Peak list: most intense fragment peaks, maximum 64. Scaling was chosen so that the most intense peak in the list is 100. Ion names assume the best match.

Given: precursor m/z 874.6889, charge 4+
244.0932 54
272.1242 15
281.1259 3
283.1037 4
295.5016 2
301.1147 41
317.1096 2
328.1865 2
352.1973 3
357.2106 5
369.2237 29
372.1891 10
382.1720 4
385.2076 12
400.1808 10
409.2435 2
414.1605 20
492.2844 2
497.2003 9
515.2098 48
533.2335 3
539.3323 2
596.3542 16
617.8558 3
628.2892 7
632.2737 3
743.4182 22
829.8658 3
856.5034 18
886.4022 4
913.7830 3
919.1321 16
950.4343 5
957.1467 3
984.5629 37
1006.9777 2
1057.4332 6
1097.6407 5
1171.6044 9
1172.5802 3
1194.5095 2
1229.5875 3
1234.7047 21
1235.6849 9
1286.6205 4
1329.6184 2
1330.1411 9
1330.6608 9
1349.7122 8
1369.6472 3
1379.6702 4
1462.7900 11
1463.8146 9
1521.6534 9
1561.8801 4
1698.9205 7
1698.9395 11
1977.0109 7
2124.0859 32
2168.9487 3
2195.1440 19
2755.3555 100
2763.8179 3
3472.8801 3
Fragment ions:
- y3, 369.22
- y5, 539.33
- y6, 596.35
- y7, 743.42
- y8, 856.50
- y9, 984.56
- y10, 1097.64
- y11, 1234.70
- y11++, 617.86
- y12, 1349.71
- y13, 1462.79
- y14, 1561.88
- y15, 1698.94
- y17, 1977.01
- y18, 2124.09
- y19, 2195.14
- y20++, 1171.60
- y24, 2755.36
- y24+++, 919.13
- b2, 244.09
- b3, 301.11
- b4, 400.18
- b5, 515.21
- b6, 628.29
- y3-NH3, 352.20
- y24-NH3++, 1369.65
- b3-H2O, 283.10
- b4-H2O, 382.17
- b5-H2O, 497.20
- a4, 372.19
- int GVD, 272.12
- int SND, 317.11
- int VDI, 328.19
- int GVDI, 385.21
- int PSND, 414.16
Proposed peptide: (cam)-DAGVDIIPSNDFAFYDHVLDHIQLFGAVPPR (75%)
Observed mass: 3494.726 Da

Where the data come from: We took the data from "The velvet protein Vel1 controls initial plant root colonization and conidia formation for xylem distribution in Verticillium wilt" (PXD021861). Taxon: Verticillium dahliae JR2. Conditions of this sample: strain: JR2; material: mycelium; medium: potato dextrose medium; time: 72 h growth; extract: GFP-Trap affinity pull-down. Enzyme: trypsin. Data were collected on Q Exactive HF. Multiply charged fragments may be listed at their singly charged m/z, since the data were charge-deconvoluted.